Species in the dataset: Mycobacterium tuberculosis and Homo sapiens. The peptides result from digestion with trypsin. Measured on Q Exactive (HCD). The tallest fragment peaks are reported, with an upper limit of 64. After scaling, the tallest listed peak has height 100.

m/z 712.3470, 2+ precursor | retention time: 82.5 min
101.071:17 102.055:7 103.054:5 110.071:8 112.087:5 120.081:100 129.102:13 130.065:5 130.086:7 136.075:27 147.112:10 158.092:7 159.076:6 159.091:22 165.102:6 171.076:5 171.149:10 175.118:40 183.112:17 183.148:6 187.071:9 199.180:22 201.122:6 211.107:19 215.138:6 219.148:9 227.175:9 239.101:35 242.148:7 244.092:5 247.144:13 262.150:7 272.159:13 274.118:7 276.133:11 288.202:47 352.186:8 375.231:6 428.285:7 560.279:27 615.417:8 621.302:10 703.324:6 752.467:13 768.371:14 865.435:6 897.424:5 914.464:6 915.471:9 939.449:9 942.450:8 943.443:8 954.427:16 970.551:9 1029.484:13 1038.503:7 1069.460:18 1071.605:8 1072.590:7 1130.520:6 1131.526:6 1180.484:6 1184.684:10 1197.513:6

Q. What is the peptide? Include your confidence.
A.
  LLQDGEFSMDLR | almost certain

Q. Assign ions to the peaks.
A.
101.071 Imm-Q
102.055 Imm-E
112.087 Imm-R-NH3
120.081 Imm-F
158.092 y1-NH3
175.118 y1
199.180 a2
227.175 b2
288.202 y2
621.302 y5
768.371 y6
897.424 y7
954.427 y8
1069.460 y9
1180.484 y10-NH3
1197.513 y10

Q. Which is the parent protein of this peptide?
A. Profilin-1 (PFN1, P07737, Homo sapiens), residues 78 to 89.

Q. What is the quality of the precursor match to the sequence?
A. Referenced to the computed m/z of 712.3479, the error is -1.3 ppm.